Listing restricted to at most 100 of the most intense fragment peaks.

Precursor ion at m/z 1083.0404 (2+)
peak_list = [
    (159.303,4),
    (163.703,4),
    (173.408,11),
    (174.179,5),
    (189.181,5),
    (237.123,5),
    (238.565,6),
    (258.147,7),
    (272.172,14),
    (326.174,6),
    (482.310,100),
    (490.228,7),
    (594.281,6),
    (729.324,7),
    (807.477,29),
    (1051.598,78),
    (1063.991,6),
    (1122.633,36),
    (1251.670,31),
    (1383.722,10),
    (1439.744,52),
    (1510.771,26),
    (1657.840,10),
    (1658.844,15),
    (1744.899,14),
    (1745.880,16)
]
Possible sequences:
* GVTYSFAGMEAPFPLDPIPR	very high
Modified residues: none
Monoisotopic mass: 2164.0663 Da
Mass error: -0.0 ppm
Matched intensity: 83%
Backbone bonds with an ion: 11 of 19
Protein: Circularly permuted ATP-grasp type 2 domain-containing protein (FEAC_01590, A0A0D8FZ02)
Taxon: Ferrimicrobium acidiphilum
Peak annotations:
y4	482.310
y9	1051.598
y13	1439.744
y10	1122.633
y11	1251.670
y7	807.477
y14	1510.771
y15 isotope	1658.844
y16	1744.899
y2	272.172
y15	1657.840
b5-H2O	490.228
b3	258.147
int(PLD)	326.174

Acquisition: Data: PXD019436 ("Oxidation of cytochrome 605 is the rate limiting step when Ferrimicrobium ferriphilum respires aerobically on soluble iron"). organism=Ferrimicrobium acidiphilum DSM 19497. Recorded for this sample: strain: DSM 19497; material: cells. Enzyme: trypsin. Peptides were fragmented with HCD and the spectra were recorded on Orbitrap Fusion.